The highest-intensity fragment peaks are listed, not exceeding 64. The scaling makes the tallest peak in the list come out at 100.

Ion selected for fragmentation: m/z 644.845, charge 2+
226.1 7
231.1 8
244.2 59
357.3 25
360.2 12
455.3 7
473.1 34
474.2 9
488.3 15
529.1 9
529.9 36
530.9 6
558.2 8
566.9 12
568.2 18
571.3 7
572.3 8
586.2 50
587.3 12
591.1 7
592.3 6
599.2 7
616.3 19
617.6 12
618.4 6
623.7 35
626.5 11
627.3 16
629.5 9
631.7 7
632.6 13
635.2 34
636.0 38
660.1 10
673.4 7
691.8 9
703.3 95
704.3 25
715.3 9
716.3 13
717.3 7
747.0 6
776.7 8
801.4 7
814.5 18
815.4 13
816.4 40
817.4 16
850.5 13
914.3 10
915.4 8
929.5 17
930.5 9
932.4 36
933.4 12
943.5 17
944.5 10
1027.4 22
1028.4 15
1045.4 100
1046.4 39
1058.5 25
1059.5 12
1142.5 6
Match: TEELISQMLPK
Assignment confidence: 99%
Runners-up: none close
Modifications: none
Formula: C56H97N13O19S
Calculated mass: 1287.6744 Da
Intensity explained: 70%
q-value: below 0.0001
Observed mass: 1287.675 Da
Order not shown by the fragments: T1-E2
Peak labels:
| m/z | ion |
|---|---|
| 226.1 | y2-H2O |
| 231.1 | b2 |
| 244.2 | y2 |
| 357.3 | y3 |
| 360.2 | b3 |
| 455.3 | b4-H2O |
| 473.1 | b4 |
| 474.2 | b4 13C |
| 488.3 | y4 |
| 529.9 | y9 2+ |
| 558.2 | a5 |
| 568.2 | b5-H2O |
| 586.2 | b5 |
| 587.3 | b5 13C |
| 599.2 | y5-NH3 |
| 616.3 | y5 |
| 636.0 | parent-H2O 2+ |
| 673.4 | b6 |
| 703.3 | y6 |
| 704.3 | y6 13C |
| 801.4 | b7 |
| 816.4 | y7 |
| 817.4 | y7 13C |
| 914.3 | b8-H2O |
| 929.5 | y8 |
| 930.5 | y8 13C |
| 932.4 | b8 |
| 933.4 | b8 13C |
| 1027.4 | b9-H2O |
| 1045.4 | b9 |
| 1046.4 | b9 13C |
| 1058.5 | y9 |
| 1059.5 | y9 13C |
| 1142.5 | b10 |

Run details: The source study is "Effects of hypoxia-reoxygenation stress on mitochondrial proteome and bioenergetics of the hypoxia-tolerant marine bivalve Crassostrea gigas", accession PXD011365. Sample: Magallana gigas. Conditions of this sample: material: gill mitochondria; extract: phosphoprotein-enriched mitochondrial proteins. Peptides were generated by digestion with trypsin. Low-resolution MS/MS; allow 0.5 m/z on fragment masses.